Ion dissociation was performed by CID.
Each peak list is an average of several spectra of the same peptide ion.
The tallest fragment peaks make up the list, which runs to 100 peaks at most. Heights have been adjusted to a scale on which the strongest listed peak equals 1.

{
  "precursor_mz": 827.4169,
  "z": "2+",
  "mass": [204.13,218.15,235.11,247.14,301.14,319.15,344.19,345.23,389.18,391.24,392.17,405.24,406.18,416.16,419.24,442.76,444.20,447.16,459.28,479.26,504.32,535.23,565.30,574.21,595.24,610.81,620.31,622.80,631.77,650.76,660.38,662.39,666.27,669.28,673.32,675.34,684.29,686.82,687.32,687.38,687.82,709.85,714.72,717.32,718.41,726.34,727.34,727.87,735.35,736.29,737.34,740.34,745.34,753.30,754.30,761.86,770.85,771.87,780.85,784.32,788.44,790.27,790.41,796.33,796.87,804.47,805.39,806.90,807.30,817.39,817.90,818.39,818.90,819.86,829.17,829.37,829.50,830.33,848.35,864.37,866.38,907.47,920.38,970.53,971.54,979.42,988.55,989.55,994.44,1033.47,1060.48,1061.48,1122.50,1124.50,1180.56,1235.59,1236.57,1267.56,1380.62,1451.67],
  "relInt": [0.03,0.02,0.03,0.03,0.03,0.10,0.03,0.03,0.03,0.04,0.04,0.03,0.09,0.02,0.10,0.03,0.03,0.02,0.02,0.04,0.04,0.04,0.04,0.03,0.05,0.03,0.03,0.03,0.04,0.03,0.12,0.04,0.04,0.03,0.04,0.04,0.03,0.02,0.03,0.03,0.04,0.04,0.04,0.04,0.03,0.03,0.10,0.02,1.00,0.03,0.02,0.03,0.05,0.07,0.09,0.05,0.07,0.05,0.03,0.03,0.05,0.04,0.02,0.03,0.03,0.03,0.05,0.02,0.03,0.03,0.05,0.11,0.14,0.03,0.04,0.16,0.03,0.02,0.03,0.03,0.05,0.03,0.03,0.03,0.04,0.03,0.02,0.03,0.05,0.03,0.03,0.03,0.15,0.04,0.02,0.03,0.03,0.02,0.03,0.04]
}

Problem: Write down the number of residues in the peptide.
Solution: It contains 15 residues.

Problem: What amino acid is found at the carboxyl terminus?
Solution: K (lysine).

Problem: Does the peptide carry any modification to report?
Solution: Yes. Modification entry: deamidation on N13.

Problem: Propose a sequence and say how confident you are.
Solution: LAPHIQQLSMESN[Deamidated]GK, probability 99%

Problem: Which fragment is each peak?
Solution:
204.13  y2
235.11  internal PH
319.15  y3
391.24  a4
406.18  y4
419.24  b4
442.76  b8-17^2
535.23  y5
660.38  b6
666.27  y6
686.82  y12^2
687.32  y12^2 isotope
687.82  y12^2 2nd isotope
717.32  b13-17^2
726.34  y13-18^2
735.35  y13^2
736.29  y7-17
745.34  b14-18^2
753.30  y7
761.86  y14-18^2
770.85  y14^2
788.44  b7
818.39  prec-18^2
818.90  prec-17^2
848.35  y8-18
866.38  y8
970.53  b9-18
971.54  b9-17
988.55  b9
989.55  b9 isotope
994.44  y9
1122.50  y10
1235.59  y11
1236.57  y11 isotope
1451.67  y13-18

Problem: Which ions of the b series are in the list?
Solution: b4, b6, b7 and b9.

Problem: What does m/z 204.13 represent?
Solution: That's y2 at m/z 204.13, in other words the last 2 residues (GK), charge 1+.